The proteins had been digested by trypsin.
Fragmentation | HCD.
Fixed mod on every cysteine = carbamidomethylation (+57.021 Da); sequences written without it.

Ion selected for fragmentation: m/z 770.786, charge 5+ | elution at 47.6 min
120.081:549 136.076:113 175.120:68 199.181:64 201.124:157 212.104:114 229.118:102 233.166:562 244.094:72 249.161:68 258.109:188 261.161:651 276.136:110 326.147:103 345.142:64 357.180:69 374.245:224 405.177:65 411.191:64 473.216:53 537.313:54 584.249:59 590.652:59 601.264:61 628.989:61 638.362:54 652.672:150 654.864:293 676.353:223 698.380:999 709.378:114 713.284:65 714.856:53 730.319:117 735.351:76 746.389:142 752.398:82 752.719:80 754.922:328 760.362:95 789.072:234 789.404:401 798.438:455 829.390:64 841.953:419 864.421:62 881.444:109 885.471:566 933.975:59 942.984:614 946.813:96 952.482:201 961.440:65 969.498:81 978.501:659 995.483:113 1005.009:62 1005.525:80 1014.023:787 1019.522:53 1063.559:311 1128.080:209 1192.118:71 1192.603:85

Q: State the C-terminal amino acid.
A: The residue is arginine (R).

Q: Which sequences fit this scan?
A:
  FLLYTNENPNNFQEVAADSSSISGSNFKTNRKTR (confidence 0.99)

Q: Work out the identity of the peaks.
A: 175.120 -> y(1) | 654.864 -> y(11)++ | 698.380 -> y(12)++ | 754.922 -> y(13)++ | 798.438 -> y(14)++ | 841.953 -> y(15)++ | 885.471 -> y(16)++ | 590.652 -> y(16)+++ | 942.984 -> y(17)++ | 628.989 -> y(17)+++ | 978.501 -> y(18)++ | 652.672 -> y(18)+++ | 1014.023 -> y(19)++ | 676.353 -> y(19)+++ | 1063.559 -> y(20)++ | 709.378 -> y(20)+++ | 1128.080 -> y(21)++ | 1192.118 -> y(22)++ | 952.482 -> y(26)+++ | 261.161 -> b(2) | 374.245 -> b(3) | 537.313 -> b(4) | 638.362 -> b(5) | 752.398 -> b(6) | 881.444 -> b(7) | 995.483 -> b(8) | 933.975 -> y(17)-H2O++ | 969.498 -> y(18)-H2O++ | 1005.009 -> y(19)-H2O++ | 864.421 -> b(7)-NH3 | 233.166 -> a(2) | 201.124 -> internal-SI | 212.104 -> internal-NP | 229.118 -> internal-EV | 244.094 -> internal-NE | 258.109 -> internal-QE | 276.136 -> internal-FQ | 326.147 -> internal-NPN | 345.142 -> internal-TNE | 357.180 -> internal-QEV | 405.177 -> internal-FQE | 473.216 -> internal-PNNF | 730.319 -> internal-PNNFQE | 120.081 -> imm F | 136.076 -> imm Y

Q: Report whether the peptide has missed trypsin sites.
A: 3, C-terminal to K28, R31 and K32.

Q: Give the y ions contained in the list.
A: y1, y11, y12, y13, y14, y15, y16, y17, y18, y19, y20, y21, y22 and y26.

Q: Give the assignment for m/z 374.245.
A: The identity of the m/z 374.245 peak is b(3): the first 3 residues (FLL), charge 1+.